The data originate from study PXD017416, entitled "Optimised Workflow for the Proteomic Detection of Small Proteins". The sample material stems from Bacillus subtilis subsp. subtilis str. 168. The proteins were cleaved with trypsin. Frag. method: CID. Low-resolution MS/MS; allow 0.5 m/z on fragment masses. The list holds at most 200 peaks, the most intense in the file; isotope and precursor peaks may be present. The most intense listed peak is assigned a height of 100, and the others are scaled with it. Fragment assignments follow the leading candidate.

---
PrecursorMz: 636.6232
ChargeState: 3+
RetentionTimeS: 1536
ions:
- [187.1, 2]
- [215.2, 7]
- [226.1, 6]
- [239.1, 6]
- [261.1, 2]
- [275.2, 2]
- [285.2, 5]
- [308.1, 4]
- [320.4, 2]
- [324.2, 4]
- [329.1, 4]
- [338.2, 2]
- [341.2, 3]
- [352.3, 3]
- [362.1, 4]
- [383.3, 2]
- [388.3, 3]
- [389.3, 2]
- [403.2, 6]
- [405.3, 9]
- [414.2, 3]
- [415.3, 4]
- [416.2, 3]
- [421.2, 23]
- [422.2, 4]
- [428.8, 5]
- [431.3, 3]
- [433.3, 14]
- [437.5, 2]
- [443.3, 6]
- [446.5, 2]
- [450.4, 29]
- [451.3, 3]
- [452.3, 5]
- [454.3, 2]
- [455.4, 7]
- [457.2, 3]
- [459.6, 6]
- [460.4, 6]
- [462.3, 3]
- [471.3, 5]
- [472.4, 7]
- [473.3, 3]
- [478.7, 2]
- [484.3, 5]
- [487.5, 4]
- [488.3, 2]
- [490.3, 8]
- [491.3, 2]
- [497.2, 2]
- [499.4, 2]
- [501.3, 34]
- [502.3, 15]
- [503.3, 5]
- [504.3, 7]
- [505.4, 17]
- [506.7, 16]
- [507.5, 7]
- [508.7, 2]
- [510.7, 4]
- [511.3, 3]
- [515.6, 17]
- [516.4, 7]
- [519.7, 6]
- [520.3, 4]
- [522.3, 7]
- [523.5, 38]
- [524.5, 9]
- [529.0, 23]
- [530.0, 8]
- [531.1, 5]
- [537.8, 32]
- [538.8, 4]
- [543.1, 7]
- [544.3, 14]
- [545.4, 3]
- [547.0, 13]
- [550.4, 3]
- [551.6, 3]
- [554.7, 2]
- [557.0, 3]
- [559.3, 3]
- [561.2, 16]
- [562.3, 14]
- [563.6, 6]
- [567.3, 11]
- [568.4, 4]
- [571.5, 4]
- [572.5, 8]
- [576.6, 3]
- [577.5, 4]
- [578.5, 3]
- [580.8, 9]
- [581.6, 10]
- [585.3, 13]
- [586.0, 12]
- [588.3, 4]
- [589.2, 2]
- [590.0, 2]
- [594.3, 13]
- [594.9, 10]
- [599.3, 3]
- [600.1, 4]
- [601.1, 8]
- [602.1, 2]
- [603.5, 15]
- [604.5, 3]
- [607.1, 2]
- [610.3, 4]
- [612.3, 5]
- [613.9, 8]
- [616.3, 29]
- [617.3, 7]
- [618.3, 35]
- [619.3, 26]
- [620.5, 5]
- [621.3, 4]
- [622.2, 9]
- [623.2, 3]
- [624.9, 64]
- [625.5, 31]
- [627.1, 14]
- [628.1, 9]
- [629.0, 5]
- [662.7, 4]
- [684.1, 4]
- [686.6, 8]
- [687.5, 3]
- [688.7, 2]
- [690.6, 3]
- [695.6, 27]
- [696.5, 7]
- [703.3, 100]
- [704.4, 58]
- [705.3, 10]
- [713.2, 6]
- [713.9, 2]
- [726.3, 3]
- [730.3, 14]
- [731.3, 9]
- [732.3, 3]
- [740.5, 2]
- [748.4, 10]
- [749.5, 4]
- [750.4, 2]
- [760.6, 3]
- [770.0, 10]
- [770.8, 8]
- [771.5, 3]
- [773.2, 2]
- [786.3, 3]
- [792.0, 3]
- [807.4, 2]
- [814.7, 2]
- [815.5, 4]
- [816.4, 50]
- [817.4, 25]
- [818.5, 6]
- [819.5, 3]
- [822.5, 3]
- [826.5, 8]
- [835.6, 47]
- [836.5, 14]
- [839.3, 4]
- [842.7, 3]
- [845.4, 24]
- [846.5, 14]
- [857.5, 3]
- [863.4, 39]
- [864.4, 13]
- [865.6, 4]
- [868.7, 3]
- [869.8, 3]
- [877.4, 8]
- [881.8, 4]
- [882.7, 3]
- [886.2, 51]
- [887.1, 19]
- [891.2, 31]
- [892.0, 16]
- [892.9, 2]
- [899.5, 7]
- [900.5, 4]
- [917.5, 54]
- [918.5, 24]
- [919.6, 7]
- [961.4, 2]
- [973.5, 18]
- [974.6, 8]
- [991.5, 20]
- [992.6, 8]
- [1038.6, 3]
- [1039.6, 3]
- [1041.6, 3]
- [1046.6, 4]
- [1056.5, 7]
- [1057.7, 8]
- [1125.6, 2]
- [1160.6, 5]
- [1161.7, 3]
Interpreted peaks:
338.2: y2 +YR
501.3: y3 +Y
616.3: y4 +D
703.3: y5 +S
816.4: y6 +I
917.5: y7 +T
523.5: y8^2 +K
1160.6: y9 +D
580.8: y9^2
770.0: y12^2 +NTY
835.6: y13^2 +M
886.2: y14^2 +T
585.3: b5
748.4: b6 +Y
863.4: b7 +D
991.5: b8 +K
547.0: b9^2 +T
603.5: b10^2 +I
450.4: y7-H2O^2
826.5: y13-H2O^2
567.3: b5-H2O
730.3: b6-H2O
845.4: b7-H2O
537.8: b9-H2O^2
594.3: b10-H2O^2
695.6: b12-H2O^2
502.3: y3 iso1
568.4: b5-H2O iso1
617.3: y4 iso1
749.5: b6 iso1
817.4: y6 iso1
846.5: b7-H2O iso1
864.4: b7 iso1
918.5: y7 iso1
992.6: b8 iso1
1161.7: y9 iso1
First choice: HTMNTYDKTISDYYR
Confidence: high, 99%
Calculated mass: 1906.8520 Da | Precursor mass error: -2.2 ppm | Cleavages seen: 12 of 14